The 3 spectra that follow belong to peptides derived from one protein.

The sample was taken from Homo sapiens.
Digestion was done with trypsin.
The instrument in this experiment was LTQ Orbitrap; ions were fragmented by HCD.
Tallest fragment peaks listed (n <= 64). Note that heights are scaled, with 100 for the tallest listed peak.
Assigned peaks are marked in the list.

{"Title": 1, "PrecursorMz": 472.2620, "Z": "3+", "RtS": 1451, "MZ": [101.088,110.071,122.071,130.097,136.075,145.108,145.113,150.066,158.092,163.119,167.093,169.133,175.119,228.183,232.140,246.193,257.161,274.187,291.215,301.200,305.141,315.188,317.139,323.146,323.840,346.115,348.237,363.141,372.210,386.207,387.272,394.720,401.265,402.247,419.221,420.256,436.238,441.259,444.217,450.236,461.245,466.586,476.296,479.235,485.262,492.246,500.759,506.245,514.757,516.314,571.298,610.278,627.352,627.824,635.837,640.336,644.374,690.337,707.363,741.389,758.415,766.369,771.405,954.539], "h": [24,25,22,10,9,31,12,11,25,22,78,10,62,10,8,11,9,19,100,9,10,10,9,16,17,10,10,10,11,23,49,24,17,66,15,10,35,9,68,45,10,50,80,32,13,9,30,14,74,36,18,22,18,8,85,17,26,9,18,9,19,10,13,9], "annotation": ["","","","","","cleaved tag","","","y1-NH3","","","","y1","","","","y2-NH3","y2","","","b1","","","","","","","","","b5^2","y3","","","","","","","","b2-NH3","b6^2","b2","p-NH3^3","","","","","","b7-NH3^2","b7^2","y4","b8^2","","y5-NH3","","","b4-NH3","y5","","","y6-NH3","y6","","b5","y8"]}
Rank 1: (itraq4)-C(cam)RPVNQEIVR
Certainty: 0.99

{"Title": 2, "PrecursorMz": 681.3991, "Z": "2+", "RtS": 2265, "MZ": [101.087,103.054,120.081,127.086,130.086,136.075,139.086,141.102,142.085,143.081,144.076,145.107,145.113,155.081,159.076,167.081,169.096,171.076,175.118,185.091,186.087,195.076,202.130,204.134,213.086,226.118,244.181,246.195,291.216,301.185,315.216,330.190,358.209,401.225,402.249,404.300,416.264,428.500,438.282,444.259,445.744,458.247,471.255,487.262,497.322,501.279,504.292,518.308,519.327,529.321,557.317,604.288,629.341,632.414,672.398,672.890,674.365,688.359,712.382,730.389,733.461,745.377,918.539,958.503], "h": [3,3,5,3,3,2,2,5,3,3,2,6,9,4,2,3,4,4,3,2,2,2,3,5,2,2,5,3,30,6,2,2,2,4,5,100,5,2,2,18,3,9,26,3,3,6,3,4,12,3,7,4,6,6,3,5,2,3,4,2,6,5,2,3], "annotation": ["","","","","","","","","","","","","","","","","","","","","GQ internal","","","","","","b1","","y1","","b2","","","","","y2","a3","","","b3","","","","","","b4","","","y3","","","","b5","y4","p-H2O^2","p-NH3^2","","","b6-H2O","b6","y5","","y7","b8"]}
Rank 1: (itraq4)-VAEGQTLDLK(itraq4)
Certainty: 0.99

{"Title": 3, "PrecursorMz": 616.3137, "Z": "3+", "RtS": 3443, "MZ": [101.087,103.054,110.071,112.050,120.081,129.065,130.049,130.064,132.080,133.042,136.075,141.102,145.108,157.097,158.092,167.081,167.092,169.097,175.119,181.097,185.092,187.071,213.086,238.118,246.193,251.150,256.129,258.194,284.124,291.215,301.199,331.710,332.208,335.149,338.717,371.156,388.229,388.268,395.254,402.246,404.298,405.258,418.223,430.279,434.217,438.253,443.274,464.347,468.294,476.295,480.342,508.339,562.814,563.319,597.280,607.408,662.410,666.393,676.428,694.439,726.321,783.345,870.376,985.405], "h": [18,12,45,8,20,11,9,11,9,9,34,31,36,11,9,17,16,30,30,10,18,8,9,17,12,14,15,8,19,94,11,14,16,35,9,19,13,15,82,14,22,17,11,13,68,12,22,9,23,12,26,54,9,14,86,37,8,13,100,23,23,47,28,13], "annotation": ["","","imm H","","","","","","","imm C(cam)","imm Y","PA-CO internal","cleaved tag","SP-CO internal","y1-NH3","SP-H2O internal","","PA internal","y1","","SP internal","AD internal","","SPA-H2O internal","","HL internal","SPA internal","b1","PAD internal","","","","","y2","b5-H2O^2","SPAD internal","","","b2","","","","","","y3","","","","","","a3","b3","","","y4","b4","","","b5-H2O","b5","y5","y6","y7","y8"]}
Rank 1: (itraq4)-LHLVSPADSGEYVC(cam)R
Certainty: 0.99

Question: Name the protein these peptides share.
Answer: Basement membrane-specific heparan sulfate proteoglycan core protein (HSPG2, P98160).